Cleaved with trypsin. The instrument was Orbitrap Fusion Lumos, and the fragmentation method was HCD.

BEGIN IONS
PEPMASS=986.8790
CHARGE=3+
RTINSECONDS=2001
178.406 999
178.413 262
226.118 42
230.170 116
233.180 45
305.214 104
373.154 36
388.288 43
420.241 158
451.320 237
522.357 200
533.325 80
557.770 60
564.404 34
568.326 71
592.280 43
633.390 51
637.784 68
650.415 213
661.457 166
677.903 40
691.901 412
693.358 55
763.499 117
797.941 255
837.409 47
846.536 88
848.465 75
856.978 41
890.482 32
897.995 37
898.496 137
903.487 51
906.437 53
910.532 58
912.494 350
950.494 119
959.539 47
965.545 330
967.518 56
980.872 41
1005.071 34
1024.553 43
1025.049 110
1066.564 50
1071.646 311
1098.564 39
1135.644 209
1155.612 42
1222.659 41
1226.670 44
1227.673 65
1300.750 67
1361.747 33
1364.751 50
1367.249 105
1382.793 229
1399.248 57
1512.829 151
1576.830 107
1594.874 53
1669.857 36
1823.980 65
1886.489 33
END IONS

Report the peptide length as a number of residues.
A total of 18 residues.

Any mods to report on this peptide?
Affirmative: a TMTpro tag on the N-terminus, carbamidomethylation on C3, a TMTpro tag on K7, oxidation on M14 and a TMTpro tag on K18.

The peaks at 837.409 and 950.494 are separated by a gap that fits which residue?
Gap of 113.085 observed, consistent with residue mass 113.084 for leucine or isoleucine (L/I).

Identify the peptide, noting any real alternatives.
{"[TMTpro]-DLC[Carbamidomethyl]SGLK[TMTpro]PDTQPQM[Oxidation]IQAK[TMTpro]": 0.99}

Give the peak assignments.
451.320: y1
522.357: y2
650.415: y3
763.499: y4
910.532: y5
1135.644: y7
568.326: y7^2
1364.751: y9
1576.830: y11
1005.071: y12^2
420.241: b1
533.325: b2
693.358: b3
837.409: b5
950.494: b6
1382.793: b7
691.901: b7^2
1594.874: b9
797.941: b9^2
848.465: b10^2
1823.980: b11
912.494: b11^2
1025.049: b13^2
1098.564: b14^2
633.390: y3-17
846.536: y5-64
1071.646: y7-64
1300.750: y9-64
1512.829: y11-64
903.487: b11-18^2
965.545: precursor-64^3
980.872: precursor-18^3
226.118: QP internal
373.154: PQM[Oxidation] internal
305.214: whole tag

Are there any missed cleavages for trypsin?
No.

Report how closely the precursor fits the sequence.
Error in ppm: +0.5 (calculated m/z 986.8785).

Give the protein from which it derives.
Ribonuclease P protein subunit p29 (POP4, O95707), residues 112 to 129.